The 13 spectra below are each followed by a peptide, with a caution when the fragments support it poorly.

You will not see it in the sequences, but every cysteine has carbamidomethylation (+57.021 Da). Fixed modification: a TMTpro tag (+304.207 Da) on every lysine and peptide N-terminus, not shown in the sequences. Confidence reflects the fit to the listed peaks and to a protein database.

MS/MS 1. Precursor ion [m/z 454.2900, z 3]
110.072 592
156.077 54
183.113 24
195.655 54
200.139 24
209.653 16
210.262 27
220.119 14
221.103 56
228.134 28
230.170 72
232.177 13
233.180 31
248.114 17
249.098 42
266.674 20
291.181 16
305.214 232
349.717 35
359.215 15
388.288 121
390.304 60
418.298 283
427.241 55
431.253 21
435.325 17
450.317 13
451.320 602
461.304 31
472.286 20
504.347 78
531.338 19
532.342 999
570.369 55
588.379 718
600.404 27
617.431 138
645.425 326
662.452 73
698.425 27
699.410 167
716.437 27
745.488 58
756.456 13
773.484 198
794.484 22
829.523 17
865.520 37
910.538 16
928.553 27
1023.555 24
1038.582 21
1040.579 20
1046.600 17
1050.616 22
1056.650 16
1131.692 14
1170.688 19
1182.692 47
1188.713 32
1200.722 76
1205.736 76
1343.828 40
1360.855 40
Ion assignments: y1 +K = 451.32, y2 +H = 588.38, y3 +Q = 716.44, y4 +L = 829.52, b3 +GGL = 532.34, b4 +L = 645.43, b5 +Q = 773.48, b6 +H = 910.54, y2-H2O = 570.37, y3-H2O = 698.43, y3-NH3 = 699.41, b5-NH3 = 756.46, a3 = 504.35, a4 = 617.43, a5 = 745.49, prec = 1360.86, H immonium = 110.07, cleaved tag = 305.21
Proposed sequence: GGLLQHK (likely)

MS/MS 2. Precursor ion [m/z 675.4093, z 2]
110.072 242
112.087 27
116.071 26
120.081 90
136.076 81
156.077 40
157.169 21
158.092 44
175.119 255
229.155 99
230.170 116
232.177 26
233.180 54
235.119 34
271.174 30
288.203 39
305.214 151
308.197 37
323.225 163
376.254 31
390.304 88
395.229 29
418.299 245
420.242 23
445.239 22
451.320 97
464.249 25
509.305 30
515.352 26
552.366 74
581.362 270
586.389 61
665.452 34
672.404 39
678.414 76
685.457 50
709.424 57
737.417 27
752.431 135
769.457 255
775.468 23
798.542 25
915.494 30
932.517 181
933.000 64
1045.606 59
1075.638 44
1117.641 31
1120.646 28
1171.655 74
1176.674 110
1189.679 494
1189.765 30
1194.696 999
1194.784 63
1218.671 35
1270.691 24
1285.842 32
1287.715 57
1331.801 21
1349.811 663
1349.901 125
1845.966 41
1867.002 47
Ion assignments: y1 +R = 175.12, y2 +I = 288.20, y6 = 672.40, y7 +P = 769.46, y8 +Y = 932.52, b1 +L = 418.30, b2 +Y = 581.36, b3 +P = 678.41, b4 +P = 775.47, y1-NH3 = 158.09, y2-NH3 = 271.17, y4-NH3 = 445.24, y7-NH3 = 752.43, y8-NH3 = 915.49, a1 = 390.30, prec = 1349.81, int(PPL) = 308.20, int(PPLS) = 395.23, R-NH3 immonium = 112.09, Y immonium = 136.08, cleaved tag = 305.21
Proposed sequence: LYPPLSSIR (probable)
Calculated mass: 1348.8039 Da
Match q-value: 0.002
Taxon: Python bivittatus

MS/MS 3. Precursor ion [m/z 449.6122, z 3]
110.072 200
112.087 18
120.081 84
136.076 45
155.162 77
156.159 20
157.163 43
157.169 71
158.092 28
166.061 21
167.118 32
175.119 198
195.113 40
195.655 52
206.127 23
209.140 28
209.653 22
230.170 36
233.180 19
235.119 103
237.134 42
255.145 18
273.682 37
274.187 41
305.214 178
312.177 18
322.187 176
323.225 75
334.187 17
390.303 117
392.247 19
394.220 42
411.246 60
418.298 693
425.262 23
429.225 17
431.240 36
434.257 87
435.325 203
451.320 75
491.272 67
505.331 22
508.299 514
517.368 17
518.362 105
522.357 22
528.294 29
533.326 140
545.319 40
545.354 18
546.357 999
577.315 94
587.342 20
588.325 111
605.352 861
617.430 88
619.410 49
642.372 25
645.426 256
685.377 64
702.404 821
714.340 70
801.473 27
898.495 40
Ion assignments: y1 +R = 175.12, y2 +V = 274.19, y3 +H = 411.25, y3 2+ = 206.13, y4 +P = 508.30, y5 +P = 605.35, y6 +P = 702.40, y7 +V = 801.47, b1 +L = 418.30, b2 +Q = 546.36, b3 +V = 645.43, y1-NH3 = 158.09, y3-NH3 = 394.22, y4-NH3 = 491.27, y5-NH3 = 588.33, y6-NH3 = 685.38, a1 = 390.30, a2 = 518.36, a3 = 617.43, int(PP-CO) = 167.12, int(PP) = 195.11, int(HV-CO) = 209.14, int(PH) = 235.12, int(HV) = 237.13, int(PHV) = 334.19, int(PPPH) = 429.23, int(PPHV) = 431.24, int(PPPHV) = 528.29, H immonium = 110.07, R-NH3 immonium = 112.09, cleaved tag = 305.21
Proposed sequence: LQVPPPHVR (confident)
Calculated mass: 1345.8155 Da
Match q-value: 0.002
Taxon: Python bivittatus

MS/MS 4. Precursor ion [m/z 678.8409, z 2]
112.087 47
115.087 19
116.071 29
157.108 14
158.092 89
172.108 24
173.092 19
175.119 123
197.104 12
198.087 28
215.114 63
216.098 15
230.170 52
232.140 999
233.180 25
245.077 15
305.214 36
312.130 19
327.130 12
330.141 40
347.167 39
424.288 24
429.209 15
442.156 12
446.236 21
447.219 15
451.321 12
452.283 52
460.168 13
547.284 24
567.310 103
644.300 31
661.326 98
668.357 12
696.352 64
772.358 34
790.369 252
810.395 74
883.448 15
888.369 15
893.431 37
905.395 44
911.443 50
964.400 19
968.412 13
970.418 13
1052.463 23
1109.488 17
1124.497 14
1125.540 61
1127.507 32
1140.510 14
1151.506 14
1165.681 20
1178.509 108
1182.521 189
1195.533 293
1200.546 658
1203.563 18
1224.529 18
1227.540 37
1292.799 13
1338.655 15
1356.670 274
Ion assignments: y1 +R = 175.12, y2 +G = 232.14, y3 +D = 347.17, y4 +V = 446.24, y5 +T = 547.28, y6 +N = 661.33, y7 +E = 790.37, y8 +D = 905.40, b1 +F = 452.28, b2 +D = 567.31, b3 +E = 696.35, b4 +N = 810.40, b5 +T = 911.44, b7 +VD = 1125.54, y1-H2O = 157.11, y1-NH3 = 158.09, y2-NH3 = 215.11, y3-NH3 = 330.14, y4-NH3 = 429.21, y6-NH3 = 644.30, y7-H2O = 772.36, y8-NH3 = 888.37, b5-H2O = 893.43, a1 = 424.29, a3 = 668.36, a5 = 883.45, prec = 1356.67, int(NT-H2O) = 198.09, int(NT) = 216.10, int(DE) = 245.08, int(DENT) = 460.17, R-NH3 immonium = 112.09, cleaved tag = 305.21
Proposed sequence: FDENTVDGR (confident)
Calculated mass: 1355.6642 Da
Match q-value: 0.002
Taxon: Python bivittatus

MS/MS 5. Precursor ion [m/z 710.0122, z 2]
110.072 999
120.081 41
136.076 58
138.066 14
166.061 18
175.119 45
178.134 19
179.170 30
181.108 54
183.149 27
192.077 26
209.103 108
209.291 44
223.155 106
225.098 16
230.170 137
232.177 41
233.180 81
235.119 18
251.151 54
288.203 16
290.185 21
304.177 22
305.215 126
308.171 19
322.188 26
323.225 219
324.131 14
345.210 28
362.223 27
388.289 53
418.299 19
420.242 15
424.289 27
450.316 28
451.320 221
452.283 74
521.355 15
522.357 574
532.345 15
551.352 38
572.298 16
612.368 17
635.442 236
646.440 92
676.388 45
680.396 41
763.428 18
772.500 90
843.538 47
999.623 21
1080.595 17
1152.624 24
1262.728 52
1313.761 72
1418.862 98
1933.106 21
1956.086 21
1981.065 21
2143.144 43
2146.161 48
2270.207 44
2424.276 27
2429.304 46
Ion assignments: no ion series assigned
Proposed sequence: none found

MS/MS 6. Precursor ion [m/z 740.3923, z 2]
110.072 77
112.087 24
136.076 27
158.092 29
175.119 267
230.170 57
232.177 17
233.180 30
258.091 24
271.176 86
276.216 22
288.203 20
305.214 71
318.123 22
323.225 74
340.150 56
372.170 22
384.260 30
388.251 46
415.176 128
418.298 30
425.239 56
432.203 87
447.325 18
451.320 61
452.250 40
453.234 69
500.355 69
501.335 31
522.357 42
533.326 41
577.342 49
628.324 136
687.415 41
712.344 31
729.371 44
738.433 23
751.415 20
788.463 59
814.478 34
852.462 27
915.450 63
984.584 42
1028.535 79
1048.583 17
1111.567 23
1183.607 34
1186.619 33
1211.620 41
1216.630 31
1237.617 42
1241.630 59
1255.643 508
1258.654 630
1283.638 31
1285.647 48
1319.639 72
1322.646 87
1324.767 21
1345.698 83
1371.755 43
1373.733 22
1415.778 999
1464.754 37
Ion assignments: y1 +R = 175.12, y3 +PC = 432.20, y5 +PV = 628.32, y6 +T = 729.37, y7 +W = 915.45, y8 +L = 1028.54, b1 +M[+15.9949] = 452.25, b3 +LW = 751.42, b4 +T = 852.46, b6 +PV = 1048.58, y1-NH3 = 158.09, y2-NH3 = 318.12, y3-NH3 = 415.18, y6-NH3 = 712.34, b2-CH4SO = 501.34, b3-CH4SO = 687.42, b4-CH4SO = 788.46, b6-CH4SO = 984.58, R-NH3 immonium = 112.09, cleaved tag = 305.21
Proposed sequence: M[+15.9949]LWTPVPCR (probable)
Calculated mass: 1478.7699 Da
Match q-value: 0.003
Taxon: Python bivittatus

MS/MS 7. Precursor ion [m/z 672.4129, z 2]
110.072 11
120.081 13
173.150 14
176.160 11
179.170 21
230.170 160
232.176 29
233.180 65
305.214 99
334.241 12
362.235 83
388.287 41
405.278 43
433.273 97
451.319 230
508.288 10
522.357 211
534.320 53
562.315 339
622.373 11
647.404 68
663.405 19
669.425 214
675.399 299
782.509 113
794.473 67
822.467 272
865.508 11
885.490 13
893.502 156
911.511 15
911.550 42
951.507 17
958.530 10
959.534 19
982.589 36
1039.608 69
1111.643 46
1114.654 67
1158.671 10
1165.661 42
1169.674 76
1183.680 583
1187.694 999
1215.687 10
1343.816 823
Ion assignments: y1 +K = 451.32, y2 +A = 522.36, y3 +F = 669.43, y4 +L = 782.51, y5 +E = 911.55, y6 +A = 982.59, b1 +G = 362.24, b2 +A = 433.27, b3 +E = 562.32, b4 +L = 675.40, b5 +F = 822.47, b6 +A = 893.50, a1 = 334.24, a2 = 405.28, a3 = 534.32, a4 = 647.40, a5 = 794.47, a6 = 865.51, prec-H2O 2+ = 663.41, prec = 1343.82, F immonium = 120.08, cleaved tag = 305.21
Proposed sequence: GAELFAK (probable)
Calculated mass: 1342.8106 Da
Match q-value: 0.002
Taxon: Python bivittatus

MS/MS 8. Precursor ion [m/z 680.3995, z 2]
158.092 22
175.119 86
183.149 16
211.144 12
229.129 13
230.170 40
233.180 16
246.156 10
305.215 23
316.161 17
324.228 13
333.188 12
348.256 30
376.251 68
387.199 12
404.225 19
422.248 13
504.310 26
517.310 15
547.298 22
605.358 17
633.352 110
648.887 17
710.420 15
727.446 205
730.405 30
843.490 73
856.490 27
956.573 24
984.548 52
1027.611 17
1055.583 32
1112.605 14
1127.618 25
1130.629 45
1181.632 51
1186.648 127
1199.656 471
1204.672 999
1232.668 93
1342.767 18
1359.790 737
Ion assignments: y1 +R = 175.12, y2 +A = 246.16, y3 +S = 333.19, y4 +A = 404.23, y5 +L = 517.31, y7 +PI = 727.45, y8 +E = 856.49, y9 +Q = 984.55, b1 +A = 376.25, b2 +Q = 504.31, b3 +E = 633.35, b4 +P = 730.41, b5 +I = 843.49, b6 +L = 956.57, b7 +A = 1027.61, y1-NH3 = 158.09, y2-NH3 = 229.13, y3-NH3 = 316.16, y4-NH3 = 387.20, y7-NH3 = 710.42, a1 = 348.26, a3 = 605.36, prec = 1359.79, int(PIL) = 324.23, cleaved tag = 305.22
Proposed sequence: AQEPILASAR (confident)
Calculated mass: 1358.7843 Da
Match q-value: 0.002
Taxon: Python bivittatus

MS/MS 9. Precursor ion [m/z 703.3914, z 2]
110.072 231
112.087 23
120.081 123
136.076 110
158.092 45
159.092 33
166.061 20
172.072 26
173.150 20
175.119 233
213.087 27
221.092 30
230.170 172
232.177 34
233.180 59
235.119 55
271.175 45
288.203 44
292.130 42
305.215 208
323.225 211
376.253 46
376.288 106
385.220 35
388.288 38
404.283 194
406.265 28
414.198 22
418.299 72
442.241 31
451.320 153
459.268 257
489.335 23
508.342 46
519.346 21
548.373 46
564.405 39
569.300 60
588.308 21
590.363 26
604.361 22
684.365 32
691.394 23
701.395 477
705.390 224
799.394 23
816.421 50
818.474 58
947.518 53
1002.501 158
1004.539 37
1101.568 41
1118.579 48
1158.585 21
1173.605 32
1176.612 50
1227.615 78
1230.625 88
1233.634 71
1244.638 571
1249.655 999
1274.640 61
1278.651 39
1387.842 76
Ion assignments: y1 +R = 175.12, y2 +L = 288.20, y4 +GN = 459.27, y5 +E = 588.31, y6 +L = 701.40, y7 +D = 816.42, y8 +W = 1002.50, b1 +V = 404.28, b2 +W = 590.36, b3 +D = 705.39, b4 +L = 818.47, b5 +E = 947.52, b6 +G = 1004.54, b7 +N = 1118.58, y1-NH3 = 158.09, y2-NH3 = 271.18, y3-NH3 = 385.22, y4-NH3 = 442.24, y6-NH3 = 684.37, y7-NH3 = 799.39, a1 = 376.29, int(LEGN) = 414.20, R-NH3 immonium = 112.09, W immonium = 159.09, cleaved tag = 305.22
Proposed sequence: VWDLEGNLR (confident)
Calculated mass: 1404.7686 Da
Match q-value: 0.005
Taxon: Python bivittatus

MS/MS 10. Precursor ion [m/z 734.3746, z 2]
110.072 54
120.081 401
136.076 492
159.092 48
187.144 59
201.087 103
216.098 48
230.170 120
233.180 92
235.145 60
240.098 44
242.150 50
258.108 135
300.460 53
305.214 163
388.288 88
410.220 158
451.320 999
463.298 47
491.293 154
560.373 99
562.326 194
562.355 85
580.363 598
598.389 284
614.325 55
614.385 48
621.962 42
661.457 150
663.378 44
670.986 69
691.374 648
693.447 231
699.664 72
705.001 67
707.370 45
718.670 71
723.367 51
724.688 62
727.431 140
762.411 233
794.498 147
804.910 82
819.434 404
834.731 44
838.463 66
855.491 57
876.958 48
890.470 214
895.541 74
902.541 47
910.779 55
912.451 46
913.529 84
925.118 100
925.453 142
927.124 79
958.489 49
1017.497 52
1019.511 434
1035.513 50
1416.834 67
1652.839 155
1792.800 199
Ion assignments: no ion series assigned
Proposed sequence: unidentified

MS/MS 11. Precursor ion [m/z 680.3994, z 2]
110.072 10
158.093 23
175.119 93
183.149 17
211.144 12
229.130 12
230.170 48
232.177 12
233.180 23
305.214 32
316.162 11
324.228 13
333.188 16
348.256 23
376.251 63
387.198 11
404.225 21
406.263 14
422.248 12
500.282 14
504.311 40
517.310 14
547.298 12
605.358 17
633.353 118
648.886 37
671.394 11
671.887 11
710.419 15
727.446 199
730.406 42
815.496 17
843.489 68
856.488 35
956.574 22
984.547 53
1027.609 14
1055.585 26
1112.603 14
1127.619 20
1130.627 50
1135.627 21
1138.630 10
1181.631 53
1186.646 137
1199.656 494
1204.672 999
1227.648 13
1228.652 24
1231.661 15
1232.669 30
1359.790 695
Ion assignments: y1 +R = 175.12, y3 +SA = 333.19, y4 +A = 404.23, y5 +L = 517.31, y7 +PI = 727.45, y8 +E = 856.49, y9 +Q = 984.55, b1 +A = 376.25, b2 +Q = 504.31, b3 +E = 633.35, b4 +P = 730.41, b5 +I = 843.49, b6 +L = 956.57, b7 +A = 1027.61, y1-NH3 = 158.09, y2-NH3 = 229.13, y3-NH3 = 316.16, y4-NH3 = 387.20, y5-NH3 = 500.28, y7-NH3 = 710.42, a1 = 348.26, a3 = 605.36, a5 = 815.50, prec-H2O 2+ = 671.39, prec-NH3 2+ = 671.89, prec = 1359.79, int(PIL) = 324.23, cleaved tag = 305.21
Proposed sequence: AQEPILASAR (confident)
Calculated mass: 1358.7843 Da
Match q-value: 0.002
Taxon: Python bivittatus

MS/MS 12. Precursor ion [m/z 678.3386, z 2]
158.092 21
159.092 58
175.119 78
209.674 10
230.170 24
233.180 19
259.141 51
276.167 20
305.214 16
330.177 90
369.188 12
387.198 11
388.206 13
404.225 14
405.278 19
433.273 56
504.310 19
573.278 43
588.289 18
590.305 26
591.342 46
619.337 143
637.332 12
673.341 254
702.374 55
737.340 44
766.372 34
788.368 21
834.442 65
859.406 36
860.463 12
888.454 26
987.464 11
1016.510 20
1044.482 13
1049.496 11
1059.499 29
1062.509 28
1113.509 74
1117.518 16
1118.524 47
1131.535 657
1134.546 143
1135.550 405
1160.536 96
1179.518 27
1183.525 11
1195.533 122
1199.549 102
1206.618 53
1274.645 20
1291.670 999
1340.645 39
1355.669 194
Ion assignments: y1 +R = 175.12, y2 +T = 276.17, y3 +Q = 404.23, y4 +W = 590.31, y5 +M[+15.9949] = 737.34, b1 +Q = 433.27, b2 +A = 504.31, b3 +D = 619.34, b4 +M[+15.9949] = 766.37, y1-NH3 = 158.09, y2-NH3 = 259.14, y3-NH3 = 387.20, y4-NH3 = 573.28, y5-CH4SO = 673.34, y6-CH4SO = 788.37, y7-CH4SO = 859.41, b4-CH4SO = 702.37, b5-CH4SO = 888.45, b6-CH4SO = 1016.51, b6-H2O = 1062.51, a1 = 405.28, a3 = 591.34, prec = 1355.67, W immonium = 159.09, cleaved tag = 305.21
Proposed sequence: QADM[+15.9949]WQTR (confident)
Calculated mass: 1354.6624 Da
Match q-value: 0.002
Taxon: Python bivittatus

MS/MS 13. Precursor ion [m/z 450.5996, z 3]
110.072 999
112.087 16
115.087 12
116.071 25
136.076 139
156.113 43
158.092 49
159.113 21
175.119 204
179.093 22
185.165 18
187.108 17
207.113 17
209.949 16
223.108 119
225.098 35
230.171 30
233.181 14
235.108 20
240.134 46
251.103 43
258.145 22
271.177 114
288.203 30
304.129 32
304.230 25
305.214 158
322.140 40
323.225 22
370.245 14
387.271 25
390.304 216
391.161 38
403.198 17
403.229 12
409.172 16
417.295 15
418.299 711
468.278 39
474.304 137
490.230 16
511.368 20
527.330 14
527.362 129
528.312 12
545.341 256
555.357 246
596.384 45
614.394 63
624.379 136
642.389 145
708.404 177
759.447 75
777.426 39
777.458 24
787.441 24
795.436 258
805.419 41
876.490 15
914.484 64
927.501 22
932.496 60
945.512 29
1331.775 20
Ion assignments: y1 +R = 175.12, y2 +I = 288.20, y3 +V = 387.27, y4 +S = 474.30, y5 +A = 545.34, y6 +Y = 708.40, y7 +S = 795.44, y8 +H = 932.50, b1 +L = 418.30, b2 +H = 555.36, b3 +S = 642.39, b4 2+ +Y = 403.23, b5 +A = 876.49, y1-NH3 = 158.09, y2-NH3 = 271.18, y3-NH3 = 370.25, y5-H2O = 527.33, y5-NH3 = 528.31, y7-H2O = 777.43, y8-H2O = 914.48, b3-H2O = 624.38, b4-H2O = 787.44, b6-H2O = 945.51, a1 = 390.30, a2 = 527.36, a3 = 614.39, int(SV-CO) = 159.11, int(SV) = 187.11, int(YA-CO) = 207.11, int(SY-CO) = 223.11, int(HS) = 225.10, int(YA) = 235.11, int(ASV-H2O) = 240.13, int(SY) = 251.10, int(ASV) = 258.15, int(SYA-H2O) = 304.13, int(SYA) = 322.14, int(SYAS) = 409.17, H immonium = 110.07, R-NH3 immonium = 112.09, Y immonium = 136.08, cleaved tag = 305.21
Proposed sequence: LHSYASVIR (confident)
Calculated mass: 1348.7788 Da
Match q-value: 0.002
Taxon: Python bivittatus

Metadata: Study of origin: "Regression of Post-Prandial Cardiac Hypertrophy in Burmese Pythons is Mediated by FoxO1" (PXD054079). In terms of species, the sample is from Python bivittatus. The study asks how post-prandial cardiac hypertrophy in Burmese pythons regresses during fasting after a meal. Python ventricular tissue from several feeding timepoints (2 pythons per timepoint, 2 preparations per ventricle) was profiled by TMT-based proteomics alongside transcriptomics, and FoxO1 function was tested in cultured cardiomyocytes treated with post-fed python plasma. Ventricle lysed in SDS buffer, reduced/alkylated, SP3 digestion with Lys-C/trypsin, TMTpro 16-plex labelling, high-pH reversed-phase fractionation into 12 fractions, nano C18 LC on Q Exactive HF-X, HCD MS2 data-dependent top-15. Protease: trypsin. Instrument | Q Exactive HF-X. These are deconvoluted peaks, so an ion of higher charge, the precursor included, can appear at its 1+ m/z.